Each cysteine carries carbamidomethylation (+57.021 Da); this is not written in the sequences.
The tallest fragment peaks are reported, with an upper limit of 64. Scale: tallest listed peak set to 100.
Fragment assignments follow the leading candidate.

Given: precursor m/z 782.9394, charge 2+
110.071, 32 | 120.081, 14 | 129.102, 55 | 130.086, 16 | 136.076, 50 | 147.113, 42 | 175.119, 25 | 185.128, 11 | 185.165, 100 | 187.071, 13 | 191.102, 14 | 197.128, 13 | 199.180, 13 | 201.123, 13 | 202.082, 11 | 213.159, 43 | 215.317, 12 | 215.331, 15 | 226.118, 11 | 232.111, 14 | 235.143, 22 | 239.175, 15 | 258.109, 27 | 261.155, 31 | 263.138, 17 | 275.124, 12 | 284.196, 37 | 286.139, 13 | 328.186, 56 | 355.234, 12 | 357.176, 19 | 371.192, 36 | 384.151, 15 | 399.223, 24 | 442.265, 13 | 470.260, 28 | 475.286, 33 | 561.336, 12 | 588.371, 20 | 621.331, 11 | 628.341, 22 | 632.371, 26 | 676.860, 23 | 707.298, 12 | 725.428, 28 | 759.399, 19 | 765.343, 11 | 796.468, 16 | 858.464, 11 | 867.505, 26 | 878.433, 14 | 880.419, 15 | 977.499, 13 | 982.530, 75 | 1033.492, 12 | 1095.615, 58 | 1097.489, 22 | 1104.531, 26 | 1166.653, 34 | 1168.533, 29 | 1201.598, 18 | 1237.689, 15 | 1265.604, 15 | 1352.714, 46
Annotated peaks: {"147.113": "y1", "261.155": "y2", "475.286": "y4", "588.371": "y5", "725.428": "y6", "796.468": "y7", "982.530": "y9", "1095.615": "y10", "1166.653": "y11", "1237.689": "y12", "1352.714": "y13", "676.860": "y13++", "213.159": "b2", "328.186": "b3", "399.223": "b4", "470.260": "b5", "977.499": "b10", "129.102": "y1-H2O", "130.086": "y1-NH3", "185.165": "a2", "442.265": "a5", "185.128": "internal AL", "187.071": "internal DA", "258.109": "internal DAA", "286.139": "internal VDA", "357.176": "internal VDAA", "371.192": "internal DAAL", "110.071": "immonium H"}
Assignment: LVDAALGEAHITINK, near certain, 99%
PTMs: none; Molecular formula: C69H117N19O22; Monoisotopic mass: 1563.8621 Da; Error: +1.4 ppm; Matched intensity: 59%; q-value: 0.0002; Measured neutral mass: 1563.864 Da

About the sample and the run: Proteins were proteolysed with trypsin.